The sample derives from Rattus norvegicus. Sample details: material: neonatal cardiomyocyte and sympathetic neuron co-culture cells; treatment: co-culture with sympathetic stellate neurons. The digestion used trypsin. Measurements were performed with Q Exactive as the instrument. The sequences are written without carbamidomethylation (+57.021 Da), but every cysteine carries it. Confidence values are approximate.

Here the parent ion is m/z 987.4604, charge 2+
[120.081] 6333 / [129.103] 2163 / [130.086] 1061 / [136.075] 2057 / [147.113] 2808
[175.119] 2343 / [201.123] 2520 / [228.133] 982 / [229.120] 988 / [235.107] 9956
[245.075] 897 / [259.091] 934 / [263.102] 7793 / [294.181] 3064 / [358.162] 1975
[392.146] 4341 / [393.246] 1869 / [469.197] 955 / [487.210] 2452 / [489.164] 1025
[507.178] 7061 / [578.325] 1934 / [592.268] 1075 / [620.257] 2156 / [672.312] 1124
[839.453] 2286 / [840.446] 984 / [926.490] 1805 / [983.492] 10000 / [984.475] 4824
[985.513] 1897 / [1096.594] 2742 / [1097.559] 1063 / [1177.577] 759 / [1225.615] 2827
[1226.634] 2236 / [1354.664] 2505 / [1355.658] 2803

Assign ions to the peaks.
147.11 → y1+
294.18 → y2+
393.25 → y3+
578.33 → y5+
839.45 → y8+
926.49 → y9+
983.49 → y10+
1096.59 → y11+
1225.62 → y12+
1354.66 → y13+
263.10 → b2+
392.15 → b3+
507.18 → b4+
620.26 → b5+
129.10 → y1-H2O+
130.09 → y1-NH3+
489.16 → b4-H2O+
235.11 → a2+
201.12 → int(DI-CO)
228.13 → int(QV)
229.12 → int(DI)
245.08 → int(ED)
259.09 → int(EE)
358.16 → int(EDI)
120.08 → imm. F
1355.66 → y13+ isotope

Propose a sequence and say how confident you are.
1) DFEDIEEIGSGGFGQVFK (confident, 99%)

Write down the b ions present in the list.
b2, b3, b4 and b5.

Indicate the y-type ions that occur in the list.
y1, y2, y3, y5, y8, y9, y10, y11, y12 and y13.

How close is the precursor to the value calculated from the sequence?
By calculation the m/z is 987.4600, which means an error of +0.4 ppm.